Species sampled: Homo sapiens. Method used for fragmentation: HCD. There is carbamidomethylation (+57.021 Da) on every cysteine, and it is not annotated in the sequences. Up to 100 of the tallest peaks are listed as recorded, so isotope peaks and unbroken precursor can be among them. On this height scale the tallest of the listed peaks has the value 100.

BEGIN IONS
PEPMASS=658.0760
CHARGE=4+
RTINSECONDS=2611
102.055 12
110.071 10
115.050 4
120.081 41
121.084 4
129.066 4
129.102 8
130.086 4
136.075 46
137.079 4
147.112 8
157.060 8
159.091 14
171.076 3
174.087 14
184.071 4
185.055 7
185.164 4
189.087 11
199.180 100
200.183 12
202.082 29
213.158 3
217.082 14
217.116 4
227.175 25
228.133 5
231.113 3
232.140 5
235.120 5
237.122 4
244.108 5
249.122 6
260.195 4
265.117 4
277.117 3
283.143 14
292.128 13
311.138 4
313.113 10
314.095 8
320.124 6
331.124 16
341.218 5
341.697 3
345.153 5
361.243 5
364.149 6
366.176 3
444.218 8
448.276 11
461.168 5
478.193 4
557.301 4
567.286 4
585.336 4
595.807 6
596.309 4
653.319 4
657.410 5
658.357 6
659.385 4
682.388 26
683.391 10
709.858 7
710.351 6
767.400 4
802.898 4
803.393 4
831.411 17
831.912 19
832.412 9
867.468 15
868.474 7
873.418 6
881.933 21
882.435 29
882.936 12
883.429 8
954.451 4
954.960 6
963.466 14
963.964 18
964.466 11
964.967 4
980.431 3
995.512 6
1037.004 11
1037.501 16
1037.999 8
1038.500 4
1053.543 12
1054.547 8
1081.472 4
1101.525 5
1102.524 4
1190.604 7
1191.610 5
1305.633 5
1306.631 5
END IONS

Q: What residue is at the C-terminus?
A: Lysine, K.

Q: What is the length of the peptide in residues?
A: Number of residues: 22.

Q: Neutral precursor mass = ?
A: 2628.275 Da, which is the difference m/z − 1.00728 multiplied by 4.

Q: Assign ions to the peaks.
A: 147.112 [y1 +K]; 260.195 [y2 +I]; 361.243 [y3 +T]; 448.276 [y4 +S]; 585.336 [y5 +H]; 682.388 [y6 +P]; 341.697 [y6^2]; 228.133 [y6^3]; 867.468 [y8 +GQ]; 1053.543 [y9 +W]; 1190.604 [y10 +H]; 595.807 [y10^2]; 1305.633 [y11 +D]; 653.319 [y11^2]; 709.858 [y12^2 +L]; 802.898 [y13^2 +W]; 831.411 [y14^2 +G]; 881.933 [y15^2 +T]; 963.466 [y16^2 +Y]; 1037.004 [y17^2 +F]; 1101.525 [y18^2 +E]; 227.175 [b2 +LI]; 341.218 [b3 +N]; 129.102 [y1-H2O]; 130.086 [y1-NH3]; 873.418 [y15-NH3^2]; 954.451 [y16-H2O^2]; 954.960 [y16-NH3^2]; 199.180 [a2]; 171.076 [int(ST-H2O)]; 174.087 [int(NS-CO)]; 184.071 [int(NS-H2O)]; 189.087 [int(ST)]; 202.082 [int(NS)]; 217.082 [int(SE)]; 235.120 [int(PH)]; 237.122 [int(YT-CO)]; 244.108 [int(GW)]; 249.122 [int(EF-CO)]; 265.117 [int(YT)]; 277.117 [int(EF)]; 283.143 [int(FY-CO)]; 311.138 [int(FY)]; 313.113 [int(NSE-H2O)]; 331.124 [int(NSE)]; 345.153 [int(TGW)]; 364.149 [int(SEF)]; 366.176 [int(LDH)]; 478.193 [int(NSEF)]; 102.055 [E immonium]; 110.071 [H immonium]; 120.081 [F immonium]; 136.075 [Y immonium]; 159.091 [W immonium]; 121.084 [F immonium isotope]; 137.079 [Y immonium isotope]; 200.183 [a2 isotope]; 596.309 [y10^2 isotope]; 683.391 [y6 isotope]; 803.393 [y13^2 isotope]; 831.912 [y14^2 isotope]; 832.412 [y14^2 2nd isotope]; 868.474 [y8 isotope]; 882.435 [y15^2 isotope]; 882.936 [y15^2 2nd isotope]; 963.964 [y16^2 isotope]; 964.466 [y16^2 2nd isotope]; 964.967 [y16^2 3rd isotope]; 1037.501 [y17^2 isotope]; 1037.999 [y17^2 2nd isotope]; 1038.500 [y17^2 3rd isotope]; 1054.547 [y9 isotope]; 1191.610 [y10 isotope]; 1306.631 [y11 isotope]

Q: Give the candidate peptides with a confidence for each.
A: LINSEFYTGWLDHWGQPHSTIK 0.99